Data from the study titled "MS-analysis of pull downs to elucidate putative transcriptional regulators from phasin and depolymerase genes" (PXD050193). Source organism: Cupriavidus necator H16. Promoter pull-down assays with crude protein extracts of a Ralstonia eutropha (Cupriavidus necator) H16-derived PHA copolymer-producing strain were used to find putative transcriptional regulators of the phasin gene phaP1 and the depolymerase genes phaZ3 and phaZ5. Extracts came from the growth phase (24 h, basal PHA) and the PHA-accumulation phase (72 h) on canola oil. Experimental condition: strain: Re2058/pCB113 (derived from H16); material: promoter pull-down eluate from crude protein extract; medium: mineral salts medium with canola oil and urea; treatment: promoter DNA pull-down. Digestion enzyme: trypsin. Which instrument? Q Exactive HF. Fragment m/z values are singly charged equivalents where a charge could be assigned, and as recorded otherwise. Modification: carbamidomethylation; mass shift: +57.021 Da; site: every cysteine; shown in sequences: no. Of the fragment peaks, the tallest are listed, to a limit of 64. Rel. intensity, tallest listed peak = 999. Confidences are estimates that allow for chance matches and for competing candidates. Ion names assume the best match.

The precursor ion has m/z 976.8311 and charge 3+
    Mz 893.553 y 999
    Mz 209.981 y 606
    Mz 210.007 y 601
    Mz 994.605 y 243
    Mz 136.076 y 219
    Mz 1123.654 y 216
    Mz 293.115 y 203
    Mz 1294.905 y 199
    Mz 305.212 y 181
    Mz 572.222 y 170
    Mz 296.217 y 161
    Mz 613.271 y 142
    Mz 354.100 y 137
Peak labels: 893.553 (y9), 994.605 (y10), 136.076 (imm(Y)), 1123.654 (y11), 293.115 (b2)
Candidates:
1) YETAATAEHAGGTLTM[Oxidation]AIETPGPGALLLR (tentative)
Measured neutral mass: 2927.471 Da